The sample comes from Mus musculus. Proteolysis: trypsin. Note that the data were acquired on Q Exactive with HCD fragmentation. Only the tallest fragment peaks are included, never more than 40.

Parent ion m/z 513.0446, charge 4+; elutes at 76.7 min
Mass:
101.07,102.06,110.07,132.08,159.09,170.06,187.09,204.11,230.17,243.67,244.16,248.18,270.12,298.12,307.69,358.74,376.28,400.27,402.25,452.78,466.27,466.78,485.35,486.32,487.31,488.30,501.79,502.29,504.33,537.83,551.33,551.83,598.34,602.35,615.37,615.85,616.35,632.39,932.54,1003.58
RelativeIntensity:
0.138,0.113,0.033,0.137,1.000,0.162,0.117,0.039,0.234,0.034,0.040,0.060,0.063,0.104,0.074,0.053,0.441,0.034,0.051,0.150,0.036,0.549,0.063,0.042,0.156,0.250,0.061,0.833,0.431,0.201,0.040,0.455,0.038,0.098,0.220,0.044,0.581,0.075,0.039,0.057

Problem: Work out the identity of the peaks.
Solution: imm. Q at 101.07; imm. E at 102.06; imm. W at 159.09; tag ion at 230.17; y2-NH3(2+) at 244.16; b2(2+) at 358.74; y1 at 376.28; b3(2+) at 402.25; b4(2+) at 466.78; y2-H2O at 486.32; y2-NH3 at 487.31; b5(2+) at 502.29; y2 at 504.33; b6(2+) at 551.83; y3-NH3 at 615.37; b7(2+) at 616.35; y3 at 632.39; b4 at 932.54; b5 at 1003.58

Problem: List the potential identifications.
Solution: {"[TMT6plex]-K[TMT6plex]ESEAVEWQQK[TMT6plex]": "secure"}

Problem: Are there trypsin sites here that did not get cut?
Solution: The enzyme failed to cut after K1, giving a count of 1.